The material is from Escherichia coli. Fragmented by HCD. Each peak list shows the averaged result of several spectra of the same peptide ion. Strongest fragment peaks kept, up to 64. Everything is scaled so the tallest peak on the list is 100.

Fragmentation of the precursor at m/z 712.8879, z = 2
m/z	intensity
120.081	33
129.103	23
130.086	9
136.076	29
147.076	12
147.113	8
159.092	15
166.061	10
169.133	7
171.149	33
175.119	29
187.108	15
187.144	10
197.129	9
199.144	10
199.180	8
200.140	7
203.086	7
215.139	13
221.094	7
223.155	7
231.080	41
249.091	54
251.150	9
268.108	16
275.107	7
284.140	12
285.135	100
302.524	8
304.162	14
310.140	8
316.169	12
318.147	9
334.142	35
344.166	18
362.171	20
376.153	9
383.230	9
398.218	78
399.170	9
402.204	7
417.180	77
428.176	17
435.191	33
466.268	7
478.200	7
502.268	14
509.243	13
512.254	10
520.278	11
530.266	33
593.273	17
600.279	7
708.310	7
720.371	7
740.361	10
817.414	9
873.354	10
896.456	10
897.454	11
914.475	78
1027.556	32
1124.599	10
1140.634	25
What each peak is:
ion	m/z
y1 +R	175.12
y6	720.37
y7 +P	817.41
y8 +P	914.48
y9 +L	1027.56
y10 +I	1140.63
b2 +FH	285.14
b3 +I	398.22
y8-H2O	896.46
y8-NH3	897.45
int(YPD)	376.15
Imm-F	120.08
Imm-Y	136.08
Candidates, best first:
#1 FHILPPGIYPDR (99%)
Elemental formula: C69H101N17O16
Matched intensity: 37%
Bond coverage: 6 of 11
Order taken from the database: F1-H2, G7-D11